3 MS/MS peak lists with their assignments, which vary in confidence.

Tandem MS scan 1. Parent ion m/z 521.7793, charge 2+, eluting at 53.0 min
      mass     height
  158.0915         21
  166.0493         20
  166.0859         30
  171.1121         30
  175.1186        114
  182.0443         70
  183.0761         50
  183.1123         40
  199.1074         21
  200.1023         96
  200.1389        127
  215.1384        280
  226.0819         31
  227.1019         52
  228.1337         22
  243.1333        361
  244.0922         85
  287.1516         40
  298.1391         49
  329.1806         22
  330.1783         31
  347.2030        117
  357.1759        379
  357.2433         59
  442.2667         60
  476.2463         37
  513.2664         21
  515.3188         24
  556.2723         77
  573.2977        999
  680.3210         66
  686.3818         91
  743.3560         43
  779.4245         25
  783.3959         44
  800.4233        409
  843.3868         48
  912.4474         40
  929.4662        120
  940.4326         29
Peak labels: 158.0915 (y1-NH3), 175.1186 (y1), 199.1074 (internal PE-CO), 200.1389 (internal NI-CO), 215.1384 (a2), 226.0819 (internal EN-H2O), 227.1019 (internal PE), 228.1337 (internal NI), 243.1333 (b2), 244.0922 (internal EN), 287.1516 (y5^2), 298.1391 (internal PEA), 329.1806 (a3), 330.1783 (y3-NH3), 347.2030 (y3), 357.1759 (b3), 476.2463 (y4), 513.2664 (p-NH3^2), 556.2723 (y5-NH3), 573.2977 (y5), 686.3818 (y6), 783.3959 (y7-NH3), 800.4233 (y7), 912.4474 (y8-NH3), 929.4662 (y8)
Peptide: IENIPEATR
Confidence in the match: 65%
Runners-up: LENIPEATR (confidence 30%)

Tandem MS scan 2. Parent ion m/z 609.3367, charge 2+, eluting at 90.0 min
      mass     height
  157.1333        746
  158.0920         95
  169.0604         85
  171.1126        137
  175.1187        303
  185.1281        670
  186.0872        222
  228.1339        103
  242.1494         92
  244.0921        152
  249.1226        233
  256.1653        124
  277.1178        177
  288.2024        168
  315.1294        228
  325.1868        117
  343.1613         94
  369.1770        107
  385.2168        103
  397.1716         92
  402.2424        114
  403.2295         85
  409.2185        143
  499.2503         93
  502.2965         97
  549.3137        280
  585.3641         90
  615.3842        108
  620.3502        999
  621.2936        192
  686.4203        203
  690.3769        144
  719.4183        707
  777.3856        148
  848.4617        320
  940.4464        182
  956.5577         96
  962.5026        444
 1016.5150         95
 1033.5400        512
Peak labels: 157.1333 (a2), 158.0920 (y1-NH3), 171.1126 (internal VA), 175.1187 (y1), 185.1281 (b2), 186.0872 (internal AN), 228.1339 (internal NI), 244.0921 (internal NE), 256.1653 (b3), 288.2024 (y2), 315.1294 (internal ANE), 343.1613 (internal NEV), 385.2168 (y3-NH3), 402.2424 (y3), 499.2503 (b5), 549.3137 (y4), 620.3502 (y5), 719.4183 (y6), 848.4617 (y7), 962.5026 (y8), 1016.5150 (y9-NH3), 1033.5400 (y9)
Peptide: ALANEVAFNIR
Confidence in the match: 99%
Runners-up: none found
Mods: none; Formula: C54H88N16O16; Error: +2.0 ppm
Another precursor seems to contribute: FEYGVPDSFR, 2+, precursor 608.78. Ions: 277.1178 (b2), 409.2185 (y3), 621.2936 (y5), 777.3856 (y7), 940.4464 (y8)

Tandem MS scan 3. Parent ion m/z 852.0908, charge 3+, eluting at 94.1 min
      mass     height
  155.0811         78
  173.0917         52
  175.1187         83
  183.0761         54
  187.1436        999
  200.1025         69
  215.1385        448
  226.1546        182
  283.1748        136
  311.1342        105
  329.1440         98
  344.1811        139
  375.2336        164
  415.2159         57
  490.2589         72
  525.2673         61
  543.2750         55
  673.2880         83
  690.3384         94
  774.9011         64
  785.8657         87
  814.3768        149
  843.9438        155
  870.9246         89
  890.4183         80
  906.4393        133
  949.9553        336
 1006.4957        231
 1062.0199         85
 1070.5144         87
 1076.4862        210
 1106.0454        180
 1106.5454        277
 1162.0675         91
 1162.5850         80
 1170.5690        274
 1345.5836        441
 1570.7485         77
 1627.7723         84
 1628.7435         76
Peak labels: 155.0811 (internal GP), 175.1187 (y1), 187.1436 (a2), 200.1025 (internal AQ), 215.1385 (b2), 226.1546 (internal PK), 283.1748 (internal GPK), 311.1342 (internal EAQ-H2O), 329.1440 (internal EAQ), 344.1811 (b3), 375.2336 (y3), 415.2159 (b4), 490.2589 (y4), 525.2673 (b5-H2O), 543.2750 (b5), 673.2880 (y13^2), 690.3384 (y6), 785.8657 (y15^2), 814.3768 (y16^2), 870.9246 (y17^2), 890.4183 (y8), 906.4393 (y18^2), 949.9553 (y19^2), 1006.4957 (y20^2), 1062.0199 (y21-NH3^2), 1070.5144 (y21^2), 1076.4862 (y10), 1106.0454 (y22^2), 1106.5454 (y22^2 13C), 1170.5690 (y23^2), 1345.5836 (y13)
Peptide: TLEAQISALGPKPGDGEAEAEDISR
Confidence in the match: 99%
Runners-up: none found
Mods: none; Formula: C107H176N30O42; Error: -2.1 ppm

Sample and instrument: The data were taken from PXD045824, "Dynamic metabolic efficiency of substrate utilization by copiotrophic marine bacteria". Species listed for the study: Alteromonas macleodii and Ruegeria pomeroyi DSS-3. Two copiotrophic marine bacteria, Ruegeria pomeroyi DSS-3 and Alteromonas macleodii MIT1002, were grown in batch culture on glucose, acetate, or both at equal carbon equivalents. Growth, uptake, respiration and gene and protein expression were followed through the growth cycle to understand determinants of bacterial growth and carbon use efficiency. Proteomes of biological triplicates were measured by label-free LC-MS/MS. Protease used: trypsin. The instrument in this experiment was Orbitrap Fusion.